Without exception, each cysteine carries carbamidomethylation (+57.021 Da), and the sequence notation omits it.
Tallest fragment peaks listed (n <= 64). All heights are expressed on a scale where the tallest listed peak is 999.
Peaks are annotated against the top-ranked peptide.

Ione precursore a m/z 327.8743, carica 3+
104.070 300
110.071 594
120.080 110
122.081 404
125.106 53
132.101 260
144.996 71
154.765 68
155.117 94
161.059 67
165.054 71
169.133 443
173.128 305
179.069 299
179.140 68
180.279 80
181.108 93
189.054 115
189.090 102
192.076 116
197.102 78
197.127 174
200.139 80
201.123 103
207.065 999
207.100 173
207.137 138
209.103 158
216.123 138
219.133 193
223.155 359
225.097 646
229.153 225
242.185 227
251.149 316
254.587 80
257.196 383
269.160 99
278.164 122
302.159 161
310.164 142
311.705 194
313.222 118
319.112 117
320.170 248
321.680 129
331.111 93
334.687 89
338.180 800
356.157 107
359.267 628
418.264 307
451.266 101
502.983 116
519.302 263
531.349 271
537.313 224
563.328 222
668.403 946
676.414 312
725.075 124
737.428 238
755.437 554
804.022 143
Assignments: 110.071 = H immonium, 132.101 = y1, 201.123 = y2-H2O, 219.133 = y2, 313.222 = internal IKA, 320.170 = internal LSH-H2O, 338.180 = internal LSH, 418.264 = y4, 451.266 = b4, 531.349 = y5, 668.403 = y6, 737.428 = y7-H2O, 755.437 = y7
Rank 1: ILSHIKASL
Confidence: 0.85
Other possibilities: HLSLLKSAL, 0.10
The fragments do not clearly separate these candidates.
Modified residues: none | Elemental formula: C45H80N12O12 | Calculated mass: 980.6019 Da | Bond coverage: 6 of 8 | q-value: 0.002 | Source protein: Vacuolar protein sorting-associated protein 51 homolog (VPS51, Q9UID3) | Observed mass: 980.601 Da | Order not fixed by the main ion series: K6-A7

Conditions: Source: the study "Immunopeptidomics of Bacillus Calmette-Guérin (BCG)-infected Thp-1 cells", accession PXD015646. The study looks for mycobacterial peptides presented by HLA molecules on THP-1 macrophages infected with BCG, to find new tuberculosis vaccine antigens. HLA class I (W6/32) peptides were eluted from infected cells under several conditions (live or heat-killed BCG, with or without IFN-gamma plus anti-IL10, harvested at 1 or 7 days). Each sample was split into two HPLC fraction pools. Sample conditions: organism: Homo sapiens infected with Mycobacterium bovis BCG; strain: THP-1; material: macrophage-like cells (PMA-differentiated); treatment: infection with BCG-GFP; extract: HLA class I-bound peptides (W6/32 immunoprecipitation); fraction: pooled odd HPLC fractions. Protease: none. The peptides were measured on Orbitrap Fusion Lumos.